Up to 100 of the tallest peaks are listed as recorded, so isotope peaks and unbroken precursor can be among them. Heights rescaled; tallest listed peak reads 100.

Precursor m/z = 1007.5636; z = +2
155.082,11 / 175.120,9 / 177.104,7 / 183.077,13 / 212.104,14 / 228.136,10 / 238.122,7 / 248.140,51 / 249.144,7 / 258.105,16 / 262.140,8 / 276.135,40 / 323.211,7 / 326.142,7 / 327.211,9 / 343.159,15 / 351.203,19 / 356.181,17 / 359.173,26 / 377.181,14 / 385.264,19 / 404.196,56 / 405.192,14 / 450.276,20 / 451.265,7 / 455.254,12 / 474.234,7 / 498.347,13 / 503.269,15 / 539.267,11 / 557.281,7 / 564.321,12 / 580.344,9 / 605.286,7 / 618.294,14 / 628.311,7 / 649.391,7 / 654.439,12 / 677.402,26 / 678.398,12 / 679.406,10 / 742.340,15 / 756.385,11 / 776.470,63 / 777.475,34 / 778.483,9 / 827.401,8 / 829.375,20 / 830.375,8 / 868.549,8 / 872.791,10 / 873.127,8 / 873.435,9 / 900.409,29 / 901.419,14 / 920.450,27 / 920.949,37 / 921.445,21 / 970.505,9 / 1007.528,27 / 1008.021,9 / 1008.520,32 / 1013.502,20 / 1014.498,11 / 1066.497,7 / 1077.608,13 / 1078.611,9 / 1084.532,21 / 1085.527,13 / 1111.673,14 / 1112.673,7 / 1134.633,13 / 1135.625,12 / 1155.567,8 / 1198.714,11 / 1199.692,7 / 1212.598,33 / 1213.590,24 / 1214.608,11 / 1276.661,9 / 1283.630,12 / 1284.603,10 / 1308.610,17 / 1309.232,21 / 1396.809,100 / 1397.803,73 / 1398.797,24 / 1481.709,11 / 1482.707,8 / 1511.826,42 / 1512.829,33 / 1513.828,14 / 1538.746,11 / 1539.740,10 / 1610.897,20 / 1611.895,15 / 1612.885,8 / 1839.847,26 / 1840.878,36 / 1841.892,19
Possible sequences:
1) [+57.0215]-AFQVDPTSGSVTLGVLPLR	moderate
Identified fragments: 175.120 is y1, 385.264 is y3, 498.347 is y4, 654.439 is y6, 868.549 is y8, 1111.673 is y11, 1198.714 is y12, 1396.809 is y14, 1511.826 is y15, 1610.897 is y16, 276.135 is b2, 404.196 is b3, 503.269 is b4, 618.294 is b5, 248.140 is a2, 343.159 is internal QVD, 249.144 is a2 isotope, 1112.673 is y11 isotope, 1397.803 is y14 isotope, 1398.797 is y14 2nd isotope, 1512.829 is y15 isotope, 1513.828 is y15 2nd isotope, 1611.895 is y16 isotope, 1612.885 is y16 2nd isotope

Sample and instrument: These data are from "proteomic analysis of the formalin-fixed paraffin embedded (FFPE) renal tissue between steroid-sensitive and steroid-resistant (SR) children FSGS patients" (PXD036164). Species: Homo sapiens. Proteins were proteolysed with trypsin. Mass spectrometer Q Exactive HF, fragmentation HCD.